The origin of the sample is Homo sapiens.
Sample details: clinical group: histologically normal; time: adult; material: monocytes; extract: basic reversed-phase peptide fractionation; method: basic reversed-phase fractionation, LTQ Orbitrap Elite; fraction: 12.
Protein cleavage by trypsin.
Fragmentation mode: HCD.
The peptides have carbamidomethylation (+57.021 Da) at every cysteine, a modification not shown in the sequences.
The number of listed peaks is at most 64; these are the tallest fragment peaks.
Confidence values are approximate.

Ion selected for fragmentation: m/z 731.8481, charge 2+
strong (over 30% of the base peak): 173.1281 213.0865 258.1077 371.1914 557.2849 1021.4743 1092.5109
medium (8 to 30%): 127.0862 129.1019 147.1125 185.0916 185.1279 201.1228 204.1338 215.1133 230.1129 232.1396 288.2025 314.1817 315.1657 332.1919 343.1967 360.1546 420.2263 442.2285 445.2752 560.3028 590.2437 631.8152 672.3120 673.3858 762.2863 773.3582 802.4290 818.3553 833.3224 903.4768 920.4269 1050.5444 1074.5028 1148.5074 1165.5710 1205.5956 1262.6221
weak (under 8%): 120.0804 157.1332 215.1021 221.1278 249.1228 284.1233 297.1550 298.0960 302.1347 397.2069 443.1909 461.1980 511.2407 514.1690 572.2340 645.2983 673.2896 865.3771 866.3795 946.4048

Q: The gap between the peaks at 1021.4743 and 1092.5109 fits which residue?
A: Gap of 71.0366 observed, consistent with residue mass 71.0371 for alanine (A).

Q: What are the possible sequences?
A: [Carbamyl]-DVIATFTDHCIK
Probability correct: 0.90

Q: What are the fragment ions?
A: 120.0804 = immonium F, 129.1019 = y1-18, 147.1125 = y1, 230.1129 = a2, 258.1077 = b2, 343.1967 = a3, 371.1914 = b3, 420.2263 = y3, 442.2285 = b4, 511.2407 = y8^2+, 514.1690 = TDHC internal, 557.2849 = y4, 672.3120 = y5, 773.3582 = y6, 920.4269 = y7, 1021.4743 = y8, 1074.5028 = y9-18, 1092.5109 = y9, 1205.5956 = y10

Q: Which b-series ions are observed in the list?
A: b2, b3 and b4.

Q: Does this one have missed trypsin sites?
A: No, none.

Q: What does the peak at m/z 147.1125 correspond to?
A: For m/z 147.1125, the assignment is y1: the last residue (K), charge 1+.